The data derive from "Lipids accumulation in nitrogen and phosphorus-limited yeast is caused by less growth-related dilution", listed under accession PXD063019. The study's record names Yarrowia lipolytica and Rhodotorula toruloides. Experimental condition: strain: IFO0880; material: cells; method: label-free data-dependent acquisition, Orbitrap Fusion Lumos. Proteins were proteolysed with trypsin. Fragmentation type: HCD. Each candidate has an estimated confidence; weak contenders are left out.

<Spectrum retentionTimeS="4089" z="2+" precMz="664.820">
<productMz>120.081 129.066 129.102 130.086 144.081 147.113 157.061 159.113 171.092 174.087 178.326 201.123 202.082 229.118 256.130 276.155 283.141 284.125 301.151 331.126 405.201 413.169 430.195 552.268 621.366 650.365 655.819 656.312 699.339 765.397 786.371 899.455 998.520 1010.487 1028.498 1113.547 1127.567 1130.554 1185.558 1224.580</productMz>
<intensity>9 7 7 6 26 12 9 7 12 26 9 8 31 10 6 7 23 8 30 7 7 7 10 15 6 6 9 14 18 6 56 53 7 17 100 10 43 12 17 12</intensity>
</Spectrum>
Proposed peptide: NSVELSFFEEK
Confidence: confident, 99%
PTMs: none | Elemental formula: C60H89N13O21 | Explained intensity: 77% | Backbone bonds with an ion: 9 of 10 | Precursor neutral mass: 1327.625 Da | Order not shown by the fragments: N1-S2
Peaks accounted for:
- immonium F, 120.081
- y1-H2O, 129.102
- y1-NH3, 130.086
- y1, 147.113
- a2, 174.087
- internal LS, 201.123
- b2, 202.082
- internal VE, 229.118
- y2, 276.155
- b3-H2O, 283.141
- b3-NH3, 284.125
- b3, 301.151
- y3, 405.201
- b4-NH3, 413.169
- b4, 430.195
- y4, 552.268
- p-H2O++, 655.819
- p-NH3++, 656.312
- y5, 699.339
- y6, 786.371
- y7, 899.455
- y8-H2O, 1010.487
- y8, 1028.498
- y9, 1127.567